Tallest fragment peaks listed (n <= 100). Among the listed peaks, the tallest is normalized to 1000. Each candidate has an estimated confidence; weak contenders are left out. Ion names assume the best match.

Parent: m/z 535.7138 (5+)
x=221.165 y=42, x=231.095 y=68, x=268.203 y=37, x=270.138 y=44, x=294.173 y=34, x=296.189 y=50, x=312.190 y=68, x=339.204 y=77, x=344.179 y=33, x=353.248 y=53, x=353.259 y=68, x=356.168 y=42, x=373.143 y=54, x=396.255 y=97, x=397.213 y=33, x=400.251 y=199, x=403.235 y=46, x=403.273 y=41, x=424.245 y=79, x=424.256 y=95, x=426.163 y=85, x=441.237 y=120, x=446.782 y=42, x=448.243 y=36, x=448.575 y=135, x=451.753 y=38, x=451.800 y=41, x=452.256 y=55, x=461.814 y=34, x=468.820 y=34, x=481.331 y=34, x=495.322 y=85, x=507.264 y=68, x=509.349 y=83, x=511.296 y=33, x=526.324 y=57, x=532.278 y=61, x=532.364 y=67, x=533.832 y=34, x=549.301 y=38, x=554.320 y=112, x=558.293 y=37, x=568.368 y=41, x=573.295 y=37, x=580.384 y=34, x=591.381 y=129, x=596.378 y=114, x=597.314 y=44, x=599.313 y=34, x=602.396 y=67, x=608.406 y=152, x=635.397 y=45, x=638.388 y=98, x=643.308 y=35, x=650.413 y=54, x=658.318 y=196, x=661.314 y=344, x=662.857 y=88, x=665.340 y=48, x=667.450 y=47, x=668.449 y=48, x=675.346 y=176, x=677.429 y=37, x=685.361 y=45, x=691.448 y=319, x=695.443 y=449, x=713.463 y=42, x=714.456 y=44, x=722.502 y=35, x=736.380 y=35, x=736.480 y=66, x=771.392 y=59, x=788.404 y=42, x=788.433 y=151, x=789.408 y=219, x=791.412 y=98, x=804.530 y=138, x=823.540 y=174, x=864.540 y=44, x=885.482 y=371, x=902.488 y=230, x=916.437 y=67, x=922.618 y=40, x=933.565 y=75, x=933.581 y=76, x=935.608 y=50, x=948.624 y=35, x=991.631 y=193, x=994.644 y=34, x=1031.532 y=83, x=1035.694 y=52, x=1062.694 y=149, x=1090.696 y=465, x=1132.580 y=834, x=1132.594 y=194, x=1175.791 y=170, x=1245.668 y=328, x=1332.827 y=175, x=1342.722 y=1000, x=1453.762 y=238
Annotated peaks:
int(TE): 231.10
b3-NH3: 312.19
int(ITE): 344.18
b4: 400.25
y4: 403.24
b8-H2O^2+: 403.27
int(EPIT): 441.24
y12^3+: 448.24
y8^2+: 451.75
b9-H2O^2+: 451.80
y9-H2O^2+: 507.26
y5: 532.28
int(PITEI): 554.32
y10-NH3^2+: 558.29
b6: 596.38
b12^2+: 602.40
y6-H2O: 643.31
y6: 661.31
y12-H2O^2+: 662.86
a7: 667.45
b7-H2O: 677.43
b7: 695.44
y13^2+: 736.38
y7-H2O: 771.39
y7: 789.41
b8: 823.54
y8-NH3: 885.48
y8: 902.49
b10: 991.63
y9: 1031.53
b11: 1090.70
y10: 1132.58
y11: 1245.67
b13: 1332.83
y12: 1342.72
y13-H2O: 1453.76
Best match: KVTAPVVKPAVIEPITEIKEENAAK [high]
Molecular formula: C121H208N30O37
Calculated monoisotopic mass: 2673.5317 Da
Matched intensity: 58%
Cleavages seen: 16 of 24
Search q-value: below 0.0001
Source protein: Uncharacterized protein (SAMN05444388_102164, A0A1M5ILU5)
Measured neutral mass: 2673.533 Da
Residues whose order the peaks leave open: K1-A4, P5-V6, P9-A10, N22-K25

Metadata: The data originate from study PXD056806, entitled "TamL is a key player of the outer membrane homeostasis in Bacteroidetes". The origin of the sample is Flavobacterium johnsoniae. Experimental condition: medium: CYE medium. Protease for the digest: trypsin. The mass spectrometer was timsTOF Pro.